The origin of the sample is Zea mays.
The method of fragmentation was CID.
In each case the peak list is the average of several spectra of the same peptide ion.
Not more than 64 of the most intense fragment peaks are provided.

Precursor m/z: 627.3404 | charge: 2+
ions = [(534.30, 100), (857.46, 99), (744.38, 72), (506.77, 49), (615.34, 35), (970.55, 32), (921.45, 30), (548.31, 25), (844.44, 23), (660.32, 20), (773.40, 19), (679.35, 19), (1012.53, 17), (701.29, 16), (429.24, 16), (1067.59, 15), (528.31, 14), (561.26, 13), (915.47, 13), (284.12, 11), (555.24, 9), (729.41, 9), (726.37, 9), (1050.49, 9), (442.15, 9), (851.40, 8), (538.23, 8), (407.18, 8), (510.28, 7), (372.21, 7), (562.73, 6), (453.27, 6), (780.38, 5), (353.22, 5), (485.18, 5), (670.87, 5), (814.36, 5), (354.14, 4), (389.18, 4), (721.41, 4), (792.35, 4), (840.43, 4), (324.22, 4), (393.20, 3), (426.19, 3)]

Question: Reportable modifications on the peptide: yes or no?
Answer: No reportable modification.

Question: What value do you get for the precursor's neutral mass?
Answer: 1252.666 Da, the result of (m/z minus 1.00728) times 2.

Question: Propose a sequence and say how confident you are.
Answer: DAPLLESVGPQK - secure, 99%

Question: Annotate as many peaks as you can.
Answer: y3 at 372.21, y4 at 429.24, y5 at 528.31, y6 at 615.34, y7 at 744.38, y8 at 857.46, y9 at 970.55, y10 at 1067.59, y10^2 at 534.30, b3 at 284.12, b5 at 510.28, b7 at 726.37, y8-NH3 at 840.43, internal-PLL at 324.22, internal-PLLE at 453.27

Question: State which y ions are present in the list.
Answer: y3, y4, y5, y6, y7, y8, y9 and y10.

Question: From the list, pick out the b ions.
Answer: b3, b5 and b7.

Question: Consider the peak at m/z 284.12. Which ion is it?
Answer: At m/z 284.12: b3, corresponding to the first 3 residues (DAP), charge 1+.